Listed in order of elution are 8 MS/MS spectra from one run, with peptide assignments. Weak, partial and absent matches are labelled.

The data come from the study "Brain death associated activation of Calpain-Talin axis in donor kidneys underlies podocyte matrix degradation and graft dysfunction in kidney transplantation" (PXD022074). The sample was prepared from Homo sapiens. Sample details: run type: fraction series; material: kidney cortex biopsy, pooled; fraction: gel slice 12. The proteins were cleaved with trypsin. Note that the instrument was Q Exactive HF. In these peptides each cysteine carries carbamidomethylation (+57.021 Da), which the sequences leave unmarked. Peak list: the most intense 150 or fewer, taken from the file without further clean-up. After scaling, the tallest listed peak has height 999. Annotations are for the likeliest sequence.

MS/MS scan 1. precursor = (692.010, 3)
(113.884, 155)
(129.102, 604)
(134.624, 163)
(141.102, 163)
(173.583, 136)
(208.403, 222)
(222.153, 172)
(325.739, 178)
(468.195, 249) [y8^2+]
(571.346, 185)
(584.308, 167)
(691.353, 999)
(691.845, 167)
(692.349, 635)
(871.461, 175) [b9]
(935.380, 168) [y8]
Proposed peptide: KGFIGPGVDVPAPDM[Oxidation]NTGER at M+1 (low, 60%)

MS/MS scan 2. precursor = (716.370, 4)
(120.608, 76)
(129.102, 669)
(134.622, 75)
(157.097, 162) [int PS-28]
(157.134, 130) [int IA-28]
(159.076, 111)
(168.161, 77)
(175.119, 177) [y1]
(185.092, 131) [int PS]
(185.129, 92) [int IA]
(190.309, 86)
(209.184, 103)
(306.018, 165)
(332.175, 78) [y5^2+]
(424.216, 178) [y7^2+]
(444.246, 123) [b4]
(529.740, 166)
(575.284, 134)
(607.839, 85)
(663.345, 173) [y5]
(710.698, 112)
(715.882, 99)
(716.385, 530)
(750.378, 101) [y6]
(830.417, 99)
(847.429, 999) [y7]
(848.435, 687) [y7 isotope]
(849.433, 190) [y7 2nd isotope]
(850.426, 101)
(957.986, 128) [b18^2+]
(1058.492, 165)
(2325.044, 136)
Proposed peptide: LSKDPN[Deamidated]IVIAKM[Oxidation]DATANDVPSPYEVR at M+2 (very low, 25%); alternatively LSKDPNIVIAKM[Oxidation]DATAN[Deamidated]DVPSPYEVR at M+2 (very low, 20%); alternatively LSKDPNIVIAKM[Oxidation]DATANDVPSPYEVR at M+3 (very low, 10%)
The 1 Da shift has two readings: isotope or deamidation.

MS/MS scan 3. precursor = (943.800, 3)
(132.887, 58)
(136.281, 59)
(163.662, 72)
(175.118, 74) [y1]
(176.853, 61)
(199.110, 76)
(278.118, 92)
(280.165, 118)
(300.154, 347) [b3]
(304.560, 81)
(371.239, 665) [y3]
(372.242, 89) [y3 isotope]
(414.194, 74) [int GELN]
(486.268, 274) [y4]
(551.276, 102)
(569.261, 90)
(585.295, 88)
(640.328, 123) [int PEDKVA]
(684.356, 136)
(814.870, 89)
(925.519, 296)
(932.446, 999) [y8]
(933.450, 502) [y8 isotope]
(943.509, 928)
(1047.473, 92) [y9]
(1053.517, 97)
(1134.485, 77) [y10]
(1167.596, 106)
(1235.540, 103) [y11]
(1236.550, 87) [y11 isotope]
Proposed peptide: IGELNPEDKVAPTVETSDPYADDPVR at M+2 (medium, 65%); alternatively IGELN[Deamidated]PEDKVAPTVETSDPYADDPVR at M+1 (very low, 25%)
The 1 Da shift has two readings: isotope or deamidation.

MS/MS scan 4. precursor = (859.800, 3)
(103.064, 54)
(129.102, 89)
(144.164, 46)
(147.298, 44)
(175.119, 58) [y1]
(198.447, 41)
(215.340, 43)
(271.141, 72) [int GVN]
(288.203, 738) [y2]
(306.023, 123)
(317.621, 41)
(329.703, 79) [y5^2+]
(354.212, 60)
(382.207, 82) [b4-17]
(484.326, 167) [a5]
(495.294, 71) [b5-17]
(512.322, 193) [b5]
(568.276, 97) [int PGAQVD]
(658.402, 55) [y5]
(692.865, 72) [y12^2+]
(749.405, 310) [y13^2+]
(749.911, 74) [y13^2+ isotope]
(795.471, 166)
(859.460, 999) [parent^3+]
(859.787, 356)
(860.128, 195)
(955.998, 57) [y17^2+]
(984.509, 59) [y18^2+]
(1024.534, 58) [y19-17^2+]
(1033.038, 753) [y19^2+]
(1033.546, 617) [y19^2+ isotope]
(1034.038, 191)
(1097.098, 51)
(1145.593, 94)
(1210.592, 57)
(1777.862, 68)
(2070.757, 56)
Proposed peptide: KGVNLPGAQVDLPGLSEQDVRDLR at M+1 (fairly high, 90%)

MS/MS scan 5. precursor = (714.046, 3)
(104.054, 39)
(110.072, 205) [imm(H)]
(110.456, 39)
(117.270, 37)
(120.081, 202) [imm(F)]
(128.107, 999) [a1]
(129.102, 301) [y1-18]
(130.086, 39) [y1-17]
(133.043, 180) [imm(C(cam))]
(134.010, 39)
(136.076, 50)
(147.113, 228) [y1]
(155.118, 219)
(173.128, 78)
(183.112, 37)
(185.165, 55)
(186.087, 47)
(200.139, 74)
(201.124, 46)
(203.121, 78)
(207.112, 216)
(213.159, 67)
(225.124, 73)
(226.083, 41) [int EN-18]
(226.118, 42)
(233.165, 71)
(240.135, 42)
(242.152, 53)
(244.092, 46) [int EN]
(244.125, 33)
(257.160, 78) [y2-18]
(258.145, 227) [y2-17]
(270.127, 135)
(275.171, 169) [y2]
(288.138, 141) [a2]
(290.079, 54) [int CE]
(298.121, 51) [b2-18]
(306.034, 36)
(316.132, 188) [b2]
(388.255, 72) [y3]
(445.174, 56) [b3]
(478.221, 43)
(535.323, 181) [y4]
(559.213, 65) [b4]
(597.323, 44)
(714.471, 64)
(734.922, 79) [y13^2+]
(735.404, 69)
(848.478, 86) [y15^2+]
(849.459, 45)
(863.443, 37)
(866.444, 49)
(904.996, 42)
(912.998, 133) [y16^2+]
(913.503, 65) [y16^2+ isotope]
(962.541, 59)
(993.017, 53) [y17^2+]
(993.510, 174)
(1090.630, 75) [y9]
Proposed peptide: [Acetyl]-LCENIAGHLKDAQIFIQK (low, 45%); alternatively [Acetyl]-LCENIAGHLKDAQLFIQK (low, 45%)
The I/L forms fit the peaks equally well.

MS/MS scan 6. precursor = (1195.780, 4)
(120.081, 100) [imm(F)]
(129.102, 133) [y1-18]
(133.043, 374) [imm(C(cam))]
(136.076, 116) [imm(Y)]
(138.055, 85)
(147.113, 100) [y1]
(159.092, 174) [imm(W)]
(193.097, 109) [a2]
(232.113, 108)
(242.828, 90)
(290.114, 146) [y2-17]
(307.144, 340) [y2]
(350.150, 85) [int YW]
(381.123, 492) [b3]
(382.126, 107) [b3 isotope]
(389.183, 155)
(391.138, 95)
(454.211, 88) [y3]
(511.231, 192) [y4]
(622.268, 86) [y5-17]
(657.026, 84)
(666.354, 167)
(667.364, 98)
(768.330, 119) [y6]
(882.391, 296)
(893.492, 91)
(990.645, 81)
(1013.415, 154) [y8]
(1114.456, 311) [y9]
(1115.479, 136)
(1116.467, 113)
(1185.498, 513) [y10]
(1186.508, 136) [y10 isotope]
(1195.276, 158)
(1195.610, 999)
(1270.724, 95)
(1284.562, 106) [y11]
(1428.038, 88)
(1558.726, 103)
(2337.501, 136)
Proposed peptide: GYCVMLGYWGEPQKTEEAVDQDKWYWTGDVATMNEQGFCK at M+3 (fairly high, 85%)

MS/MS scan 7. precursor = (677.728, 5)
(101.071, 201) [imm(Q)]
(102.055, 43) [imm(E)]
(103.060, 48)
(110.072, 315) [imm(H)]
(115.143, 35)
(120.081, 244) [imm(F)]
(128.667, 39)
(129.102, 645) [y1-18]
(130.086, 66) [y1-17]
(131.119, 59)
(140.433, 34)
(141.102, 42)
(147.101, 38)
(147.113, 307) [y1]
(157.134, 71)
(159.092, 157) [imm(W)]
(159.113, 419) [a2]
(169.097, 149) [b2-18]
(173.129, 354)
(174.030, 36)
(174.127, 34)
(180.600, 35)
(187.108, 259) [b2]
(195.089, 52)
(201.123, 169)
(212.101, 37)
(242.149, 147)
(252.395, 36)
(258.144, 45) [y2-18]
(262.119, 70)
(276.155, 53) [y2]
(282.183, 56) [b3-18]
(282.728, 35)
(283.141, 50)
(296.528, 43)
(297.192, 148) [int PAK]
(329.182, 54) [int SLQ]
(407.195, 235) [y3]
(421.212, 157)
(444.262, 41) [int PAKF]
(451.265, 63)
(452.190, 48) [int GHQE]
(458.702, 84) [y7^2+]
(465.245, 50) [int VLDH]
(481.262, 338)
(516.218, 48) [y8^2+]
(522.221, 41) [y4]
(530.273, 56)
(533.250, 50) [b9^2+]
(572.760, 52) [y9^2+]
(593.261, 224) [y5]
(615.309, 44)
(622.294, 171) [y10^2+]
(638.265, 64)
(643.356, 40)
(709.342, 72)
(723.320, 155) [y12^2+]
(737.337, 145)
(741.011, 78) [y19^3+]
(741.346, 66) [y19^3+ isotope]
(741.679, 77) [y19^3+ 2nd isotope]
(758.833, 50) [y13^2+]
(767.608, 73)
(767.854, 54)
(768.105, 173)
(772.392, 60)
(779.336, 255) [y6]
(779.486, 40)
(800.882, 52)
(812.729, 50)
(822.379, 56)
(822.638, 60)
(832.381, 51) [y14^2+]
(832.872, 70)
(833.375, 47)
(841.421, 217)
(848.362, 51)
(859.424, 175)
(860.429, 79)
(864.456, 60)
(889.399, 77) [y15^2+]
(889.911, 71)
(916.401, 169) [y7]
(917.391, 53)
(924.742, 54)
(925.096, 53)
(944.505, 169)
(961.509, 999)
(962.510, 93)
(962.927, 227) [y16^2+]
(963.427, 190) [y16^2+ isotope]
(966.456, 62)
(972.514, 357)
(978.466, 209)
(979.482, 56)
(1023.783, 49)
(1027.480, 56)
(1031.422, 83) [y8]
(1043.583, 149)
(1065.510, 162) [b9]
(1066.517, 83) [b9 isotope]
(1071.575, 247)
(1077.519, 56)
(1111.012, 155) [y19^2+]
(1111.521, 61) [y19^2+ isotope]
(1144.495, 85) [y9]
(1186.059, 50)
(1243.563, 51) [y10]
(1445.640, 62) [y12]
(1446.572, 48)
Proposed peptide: VSLQWGHQEVPAKFNFASDVLDHWADMEK (high, 99%)

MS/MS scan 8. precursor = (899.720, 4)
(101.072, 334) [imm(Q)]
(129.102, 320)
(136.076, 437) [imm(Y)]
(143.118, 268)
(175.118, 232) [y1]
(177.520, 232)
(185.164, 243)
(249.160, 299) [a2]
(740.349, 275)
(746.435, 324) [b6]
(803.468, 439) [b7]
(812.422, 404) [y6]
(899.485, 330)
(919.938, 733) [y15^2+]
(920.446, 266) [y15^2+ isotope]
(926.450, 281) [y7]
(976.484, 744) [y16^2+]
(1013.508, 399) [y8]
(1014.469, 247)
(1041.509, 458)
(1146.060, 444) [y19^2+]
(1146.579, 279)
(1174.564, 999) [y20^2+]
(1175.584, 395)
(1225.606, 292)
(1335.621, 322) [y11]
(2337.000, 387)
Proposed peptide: YLKDLLGIQTTGPLELLQFDHGQSNPTYYIR at M+2 (medium, 75%); alternatively YLKDLLGIQ[Deamidated]TTGPLELLQFDHGQSNPTYYIR at M+1 (very low, 10%)
The 1 Da shift has two readings: isotope or deamidation.